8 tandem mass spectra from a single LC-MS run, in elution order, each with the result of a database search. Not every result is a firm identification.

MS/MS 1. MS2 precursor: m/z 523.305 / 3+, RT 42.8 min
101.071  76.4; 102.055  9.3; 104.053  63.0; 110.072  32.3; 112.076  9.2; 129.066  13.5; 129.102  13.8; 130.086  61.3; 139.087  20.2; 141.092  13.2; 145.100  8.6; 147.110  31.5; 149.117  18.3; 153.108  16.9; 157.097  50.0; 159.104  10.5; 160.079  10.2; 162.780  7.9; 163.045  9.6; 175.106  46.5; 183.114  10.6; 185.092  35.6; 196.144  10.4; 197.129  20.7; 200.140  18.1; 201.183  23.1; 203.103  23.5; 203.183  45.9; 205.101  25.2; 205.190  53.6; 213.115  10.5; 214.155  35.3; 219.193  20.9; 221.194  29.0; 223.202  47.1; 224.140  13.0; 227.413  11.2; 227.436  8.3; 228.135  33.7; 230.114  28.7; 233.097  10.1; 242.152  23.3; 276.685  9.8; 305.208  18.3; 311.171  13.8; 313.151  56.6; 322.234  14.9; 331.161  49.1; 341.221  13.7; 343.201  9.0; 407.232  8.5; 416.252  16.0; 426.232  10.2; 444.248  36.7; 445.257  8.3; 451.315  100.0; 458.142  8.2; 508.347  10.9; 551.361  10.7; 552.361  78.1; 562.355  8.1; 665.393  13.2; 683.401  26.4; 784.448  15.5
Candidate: TTQIINITMTK[iTRAQ8plex] [0.99]
Mods: an iTRAQ 8-plex tag on K11
Monoisotopic mass: 1566.8958 Da
Peak labels:
* 101.07 = immonium Q
* 104.05 = immonium M
* 175.11 = a2
* 185.09 = b2-H2O
* 203.10 = b2
* 276.69 = y2++
* 305.21 = whole tag
* 313.15 = b3-H2O
* 331.16 = b3
* 426.23 = b4-H2O
* 444.25 = b4
* 451.32 = y1
* 552.36 = y2
* 665.39 = y3-H2O
* 683.40 = y3
* 784.45 = b7

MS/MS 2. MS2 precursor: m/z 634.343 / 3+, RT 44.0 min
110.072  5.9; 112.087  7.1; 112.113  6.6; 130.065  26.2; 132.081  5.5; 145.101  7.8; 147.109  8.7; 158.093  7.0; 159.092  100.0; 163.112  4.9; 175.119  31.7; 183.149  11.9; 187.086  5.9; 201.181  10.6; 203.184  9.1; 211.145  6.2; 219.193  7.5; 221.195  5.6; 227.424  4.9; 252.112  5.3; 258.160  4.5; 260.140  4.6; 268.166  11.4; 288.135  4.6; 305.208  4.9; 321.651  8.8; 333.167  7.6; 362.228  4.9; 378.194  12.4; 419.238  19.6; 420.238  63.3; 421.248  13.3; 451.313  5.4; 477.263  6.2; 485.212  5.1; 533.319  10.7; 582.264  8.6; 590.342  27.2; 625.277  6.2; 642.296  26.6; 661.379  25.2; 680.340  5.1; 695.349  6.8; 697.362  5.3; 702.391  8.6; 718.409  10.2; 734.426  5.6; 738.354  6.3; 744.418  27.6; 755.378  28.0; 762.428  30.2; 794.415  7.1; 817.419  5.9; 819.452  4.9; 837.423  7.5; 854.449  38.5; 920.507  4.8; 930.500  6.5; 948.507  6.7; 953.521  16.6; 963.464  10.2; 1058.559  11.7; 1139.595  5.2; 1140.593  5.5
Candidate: [iTRAQ8plex]-DLGATWVVLGHSE[Carbamidomethyl]R [0.40] / [iTRAQ8plex]-DLGATWVVLGH[Carbamidomethyl]SER [0.35]
Too few site-determining ions to place the modification firmly.
Peak labels, assuming the first:
* 110.07 = immonium H
* 112.09 = immonium R-NH3
* 158.09 = y1-NH3
* 159.09 = immonium W
* 175.12 = y1
* 260.14 = internal TW-CO
* 288.14 = internal TW
* 321.65 = y5++
* 378.19 = y6++
* 420.24 = b1
* 477.26 = y8++
* 533.32 = b2
* 590.34 = b3
* 642.30 = y5
* 661.38 = b4
* 718.41 = b11-H2O++
* 738.35 = y6-NH3
* 744.42 = b5-H2O
* 755.38 = y6
* 762.43 = b5
* 837.42 = y7-NH3
* 854.45 = y7
* 920.51 = a6
* 930.50 = b6-H2O
* 948.51 = b6
* 953.52 = y8
* 1139.60 = y9
* 1140.59 = y9 iso1

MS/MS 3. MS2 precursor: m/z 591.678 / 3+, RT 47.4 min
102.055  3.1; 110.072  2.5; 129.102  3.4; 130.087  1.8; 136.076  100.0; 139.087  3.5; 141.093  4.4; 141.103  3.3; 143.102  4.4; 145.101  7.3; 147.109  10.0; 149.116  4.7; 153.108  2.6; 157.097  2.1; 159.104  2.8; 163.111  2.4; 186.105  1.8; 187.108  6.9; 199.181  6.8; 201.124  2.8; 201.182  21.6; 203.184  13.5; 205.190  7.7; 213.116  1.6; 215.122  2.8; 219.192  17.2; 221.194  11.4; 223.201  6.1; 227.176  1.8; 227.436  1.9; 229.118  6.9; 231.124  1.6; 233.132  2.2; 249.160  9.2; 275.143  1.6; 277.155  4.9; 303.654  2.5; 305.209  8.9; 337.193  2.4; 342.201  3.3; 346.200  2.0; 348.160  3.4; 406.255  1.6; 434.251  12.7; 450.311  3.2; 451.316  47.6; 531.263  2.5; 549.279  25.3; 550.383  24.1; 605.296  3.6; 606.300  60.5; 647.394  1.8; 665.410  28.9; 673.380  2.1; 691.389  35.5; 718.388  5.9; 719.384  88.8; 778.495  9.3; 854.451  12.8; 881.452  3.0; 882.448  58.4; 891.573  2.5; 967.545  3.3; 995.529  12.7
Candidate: [iTRAQ8plex]-EN[Deamidated]GIYLIDVK[iTRAQ8plex] [0.99]
Mods: an iTRAQ 8-plex tag on the N-terminus, deamidation on N2 and an iTRAQ 8-plex tag on K10
Monoisotopic mass: 1772.0181 Da
Peak labels:
* 102.06 = immonium E
* 136.08 = immonium Y
* 201.12 = internal ID-CO
* 229.12 = internal ID
* 249.16 = internal IY-CO
* 277.16 = internal IY
* 305.21 = whole tag
* 342.20 = internal LID
* 406.26 = a1
* 434.25 = b1
* 451.32 = y1
* 531.26 = b2-H2O
* 549.28 = b2
* 550.38 = y2
* 606.30 = b3
* 647.39 = y3-H2O
* 665.41 = y3
* 691.39 = a4
* 719.38 = b4
* 778.50 = y4
* 854.45 = a5
* 882.45 = b5
* 891.57 = y5
* 995.53 = b6

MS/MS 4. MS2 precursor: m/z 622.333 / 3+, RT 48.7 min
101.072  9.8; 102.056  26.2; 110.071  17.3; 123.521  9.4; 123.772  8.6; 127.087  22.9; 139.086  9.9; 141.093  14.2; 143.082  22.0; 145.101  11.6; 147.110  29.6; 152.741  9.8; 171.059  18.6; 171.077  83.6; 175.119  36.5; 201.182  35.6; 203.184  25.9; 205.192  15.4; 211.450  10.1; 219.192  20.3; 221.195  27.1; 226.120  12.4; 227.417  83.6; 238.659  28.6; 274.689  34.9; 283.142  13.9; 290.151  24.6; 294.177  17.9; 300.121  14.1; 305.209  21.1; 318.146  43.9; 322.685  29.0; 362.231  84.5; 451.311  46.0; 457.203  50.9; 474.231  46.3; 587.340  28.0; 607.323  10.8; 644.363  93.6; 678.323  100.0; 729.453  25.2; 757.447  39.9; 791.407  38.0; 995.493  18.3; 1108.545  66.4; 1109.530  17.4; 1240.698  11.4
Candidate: [iTRAQ8plex]-GPQGLP[Oxidation]GFLGFP[Oxidation]GER [0.75]
Peak labels:
* 101.07 = immonium Q
* 102.06 = immonium E
* 143.08 = internal P[Oxidation]G-CO
* 171.08 = internal P[Oxidation]G
* 175.12 = y1
* 226.12 = internal PQ
* 283.14 = internal PQG
* 300.12 = internal P[Oxidation]GE
* 318.15 = internal P[Oxidation]GF
* 362.23 = b1
* 457.20 = y4-NH3
* 474.23 = y4
* 587.34 = b3
* 644.36 = b4
* 678.32 = y6
* 729.45 = a5
* 757.45 = b5
* 791.41 = y7
* 995.49 = y9
* 1108.55 = y10

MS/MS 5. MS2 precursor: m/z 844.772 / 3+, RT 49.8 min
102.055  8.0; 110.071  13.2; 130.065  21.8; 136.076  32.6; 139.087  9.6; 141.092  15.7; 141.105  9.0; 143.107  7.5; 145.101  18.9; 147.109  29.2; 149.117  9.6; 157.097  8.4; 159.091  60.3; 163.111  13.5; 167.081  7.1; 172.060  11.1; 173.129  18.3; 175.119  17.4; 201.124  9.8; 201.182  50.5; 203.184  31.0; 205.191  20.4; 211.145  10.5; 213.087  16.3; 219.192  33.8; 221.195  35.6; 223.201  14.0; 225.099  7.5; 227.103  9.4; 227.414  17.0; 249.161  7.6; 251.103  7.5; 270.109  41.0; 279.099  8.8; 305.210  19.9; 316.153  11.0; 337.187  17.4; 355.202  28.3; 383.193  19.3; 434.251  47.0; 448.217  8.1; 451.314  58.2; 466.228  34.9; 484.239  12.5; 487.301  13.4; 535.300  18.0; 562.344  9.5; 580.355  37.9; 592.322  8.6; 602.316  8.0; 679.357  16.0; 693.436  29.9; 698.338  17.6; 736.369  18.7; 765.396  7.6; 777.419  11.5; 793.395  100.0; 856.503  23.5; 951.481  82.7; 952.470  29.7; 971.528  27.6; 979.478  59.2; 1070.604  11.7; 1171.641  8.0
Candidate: [iTRAQ8plex]-ETGSGGWPN[Deamidated]GLTVDYLEK[iTRAQ8plex] [0.90]
Mods: an iTRAQ 8-plex tag on the N-terminus, deamidation on N9 and an iTRAQ 8-plex tag on K18
Monoisotopic mass: 2531.3005 Da
Peak labels:
* 102.06 = immonium E
* 136.08 = immonium Y
* 159.09 = immonium W
* 173.13 = internal TV-CO
* 201.12 = internal TV
* 213.09 = internal PN[Deamidated]
* 270.11 = internal PN[Deamidated]G
* 305.21 = whole tag
* 383.19 = internal PN[Deamidated]GL
* 434.25 = b1
* 451.31 = y1
* 484.24 = internal PN[Deamidated]GLT
* 535.30 = b2
* 562.34 = y2-H2O
* 580.36 = y2
* 592.32 = b3
* 679.36 = b4
* 693.44 = y3
* 736.37 = b5
* 765.40 = a6
* 777.42 = y11++
* 793.40 = b6
* 856.50 = y4
* 951.48 = a7
* 971.53 = y5
* 979.48 = b7
* 1070.60 = y6
* 1171.64 = y7

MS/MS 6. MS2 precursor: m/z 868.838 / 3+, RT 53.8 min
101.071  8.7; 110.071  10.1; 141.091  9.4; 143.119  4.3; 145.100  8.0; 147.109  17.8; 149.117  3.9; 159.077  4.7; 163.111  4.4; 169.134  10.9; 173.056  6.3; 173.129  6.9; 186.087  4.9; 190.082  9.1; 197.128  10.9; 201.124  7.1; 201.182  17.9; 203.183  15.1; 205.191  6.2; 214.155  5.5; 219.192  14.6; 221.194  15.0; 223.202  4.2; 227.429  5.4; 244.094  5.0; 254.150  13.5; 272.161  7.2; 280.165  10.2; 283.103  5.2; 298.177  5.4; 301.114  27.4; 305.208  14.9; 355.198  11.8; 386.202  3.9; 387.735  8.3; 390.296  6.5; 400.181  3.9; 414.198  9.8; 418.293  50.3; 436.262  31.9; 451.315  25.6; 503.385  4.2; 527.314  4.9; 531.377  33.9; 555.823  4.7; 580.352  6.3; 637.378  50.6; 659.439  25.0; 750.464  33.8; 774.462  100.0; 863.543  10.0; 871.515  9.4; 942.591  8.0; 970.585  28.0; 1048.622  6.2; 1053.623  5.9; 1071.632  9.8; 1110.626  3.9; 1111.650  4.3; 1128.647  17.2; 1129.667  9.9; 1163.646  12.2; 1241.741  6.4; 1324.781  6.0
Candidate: [iTRAQ8plex]-LIQDPVTGLTVN[Deamidated]GQIIGEK[iTRAQ8plex] [0.90]
Mods: an iTRAQ 8-plex tag on the N-terminus, deamidation on N12 and an iTRAQ 8-plex tag on K19
Monoisotopic mass: 2603.4995 Da
Peak labels:
* 101.07 = immonium Q
* 169.13 = internal PV-CO
* 173.06 = internal N[Deamidated]G
* 173.13 = internal VT-CO
* 186.09 = internal GQ
* 197.13 = internal PV
* 201.12 = internal VT
* 244.09 = internal QD
* 254.15 = internal TGL-H2O
* 272.16 = internal TGL
* 280.17 = internal PVT-H2O
* 298.18 = internal PVT
* 301.11 = internal N[Deamidated]GQ
* 355.20 = internal PVTG
* 390.30 = a1
* 400.18 = internal VN[Deamidated]GQ
* 414.20 = internal N[Deamidated]GQI
* 418.29 = b1
* 451.32 = y1
* 503.39 = a2
* 531.38 = b2
* 580.35 = y2
* 637.38 = y3
* 659.44 = b3
* 750.46 = y4
* 774.46 = b4
* 863.54 = y5
* 871.52 = b5
* 942.59 = a6
* 970.59 = b6
* 1048.62 = y7
* 1053.62 = b7-H2O
* 1071.63 = b7
* 1110.63 = b8-H2O
* 1128.65 = b8
* 1163.65 = y8
* 1241.74 = b9
* 1324.78 = b10-H2O

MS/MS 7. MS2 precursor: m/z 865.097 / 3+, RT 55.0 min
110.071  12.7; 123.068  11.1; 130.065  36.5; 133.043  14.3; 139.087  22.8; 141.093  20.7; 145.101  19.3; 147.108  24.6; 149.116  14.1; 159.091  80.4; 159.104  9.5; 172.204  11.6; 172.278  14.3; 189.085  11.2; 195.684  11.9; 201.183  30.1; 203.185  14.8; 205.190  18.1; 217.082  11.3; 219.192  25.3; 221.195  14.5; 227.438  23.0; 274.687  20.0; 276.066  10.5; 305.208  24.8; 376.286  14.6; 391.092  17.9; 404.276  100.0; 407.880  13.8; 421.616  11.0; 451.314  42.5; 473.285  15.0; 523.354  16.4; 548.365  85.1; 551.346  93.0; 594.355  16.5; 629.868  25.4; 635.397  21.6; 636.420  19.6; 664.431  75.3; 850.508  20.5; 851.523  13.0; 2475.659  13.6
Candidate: [iTRAQ8plex]-VFIWTC[Carbamidomethyl]DDASGN[Deamidated]TWSPK[iTRAQ8plex] [0.75] / [iTRAQ8plex]-VFIWTC[Carbamidomethyl]DDASGNTWSPK[iTRAQ8plex] picked at isotope +1 [0.10]
The extra dalton could be deamidation or an isotope peak.
Peak labels, assuming the first:
* 133.04 = immonium C(cam)
* 159.09 = immonium W
* 189.09 = internal N[Deamidated]T-CO
* 217.08 = internal N[Deamidated]T
* 274.69 = y2++
* 305.21 = whole tag
* 376.29 = a1
* 391.09 = internal C[Carbamidomethyl]DD
* 404.28 = b1
* 451.31 = y1
* 523.35 = a2
* 548.37 = y2
* 551.35 = b2
* 635.40 = y3
* 664.43 = b3
* 850.51 = b4

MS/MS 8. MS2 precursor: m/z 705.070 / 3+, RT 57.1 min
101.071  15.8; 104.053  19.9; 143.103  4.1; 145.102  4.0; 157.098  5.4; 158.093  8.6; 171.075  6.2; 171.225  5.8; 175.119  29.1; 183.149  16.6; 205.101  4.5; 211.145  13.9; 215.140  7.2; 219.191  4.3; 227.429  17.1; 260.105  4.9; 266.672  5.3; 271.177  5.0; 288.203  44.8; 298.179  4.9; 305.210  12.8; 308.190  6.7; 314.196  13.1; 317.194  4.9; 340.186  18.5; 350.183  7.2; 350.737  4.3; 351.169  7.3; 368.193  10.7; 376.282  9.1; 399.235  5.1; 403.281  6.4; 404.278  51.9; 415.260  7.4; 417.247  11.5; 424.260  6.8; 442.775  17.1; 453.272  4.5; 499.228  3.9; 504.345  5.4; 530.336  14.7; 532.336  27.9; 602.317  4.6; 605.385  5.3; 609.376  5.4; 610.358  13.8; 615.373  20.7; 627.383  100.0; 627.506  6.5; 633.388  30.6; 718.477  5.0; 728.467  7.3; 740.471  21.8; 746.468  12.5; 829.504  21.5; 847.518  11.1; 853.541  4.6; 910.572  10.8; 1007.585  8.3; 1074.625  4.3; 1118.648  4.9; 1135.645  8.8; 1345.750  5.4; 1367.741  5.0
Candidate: [iTRAQ8plex]-VQTLTMQD[Dehydrated]GLIPLEIR [0.85]
Mods: an iTRAQ 8-plex tag on the N-terminus and dehydration on D8
Monoisotopic mass: 2112.1920 Da
Peak labels:
* 101.07 = immonium Q
* 104.05 = immonium M
* 158.09 = y1-NH3
* 175.12 = y1
* 183.15 = internal IP-CO
* 211.15 = internal IP
* 215.14 = internal TL
* 260.11 = internal MQ
* 271.18 = y2-NH3
* 288.20 = y2
* 314.20 = y5++
* 340.19 = internal PLE
* 376.28 = a1
* 399.24 = y3-H2O
* 404.28 = b1
* 417.25 = y3
* 453.27 = internal IPLE
* 504.35 = a2
* 530.34 = y4
* 532.34 = b2
* 605.39 = a3
* 609.38 = y5-H2O
* 610.36 = y5-NH3
* 615.37 = b3-H2O
* 627.38 = y5
* 633.39 = b3
* 718.48 = a4
* 728.47 = b4-H2O
* 740.47 = y6
* 746.47 = b4
* 829.50 = b5-H2O
* 847.52 = b5
* 853.54 = y7
* 910.57 = y8
* 1007.59 = y9
* 1135.65 = y10
* 1367.74 = y12

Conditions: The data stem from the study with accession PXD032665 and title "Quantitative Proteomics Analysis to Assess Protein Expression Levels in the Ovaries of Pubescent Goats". The sample was taken from Capra hircus. Experimental condition: strain: Anhui white goat; material: ovary; itraq mix: prepubertal and pubertal ovaries. The peptides come from proteins digested with trypsin. The instrument was Q Exactive HF.